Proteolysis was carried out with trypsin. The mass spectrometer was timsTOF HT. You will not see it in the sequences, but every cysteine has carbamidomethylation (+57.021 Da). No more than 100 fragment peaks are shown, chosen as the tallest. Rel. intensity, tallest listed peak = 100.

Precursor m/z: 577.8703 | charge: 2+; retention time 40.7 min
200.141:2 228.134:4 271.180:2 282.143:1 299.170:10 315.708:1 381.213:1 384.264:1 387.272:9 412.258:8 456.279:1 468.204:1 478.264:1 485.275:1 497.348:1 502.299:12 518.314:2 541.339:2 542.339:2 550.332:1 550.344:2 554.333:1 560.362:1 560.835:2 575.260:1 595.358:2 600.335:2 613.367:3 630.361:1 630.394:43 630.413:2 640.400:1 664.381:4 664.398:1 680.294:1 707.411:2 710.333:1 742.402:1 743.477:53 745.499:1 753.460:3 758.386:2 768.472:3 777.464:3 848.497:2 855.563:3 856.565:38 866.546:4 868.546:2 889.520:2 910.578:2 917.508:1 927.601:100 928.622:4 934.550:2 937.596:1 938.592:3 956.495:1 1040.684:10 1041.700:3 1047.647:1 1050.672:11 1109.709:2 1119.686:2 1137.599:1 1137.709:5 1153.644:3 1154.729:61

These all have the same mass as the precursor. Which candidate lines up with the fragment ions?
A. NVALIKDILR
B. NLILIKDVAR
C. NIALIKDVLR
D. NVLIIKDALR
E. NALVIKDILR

C; NIALIKDVLR. How many b and y ions match? 1 for A, 3 for B, 11 for C, 1 for D and 3 for E.

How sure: secure
Ion assignments:
200.14  a2
228.13  b2
271.18  a3
282.14  b3-17
299.17  b3
384.26  a4
387.27  y3
412.26  b4
456.28  IKDV internal
485.28  y4-17
502.30  y4
613.37  y5-17
630.39  y5
743.48  y6
768.47  b7
856.57  y7
910.58  y8-17
927.60  y8
1040.68  y9
1154.73  precursor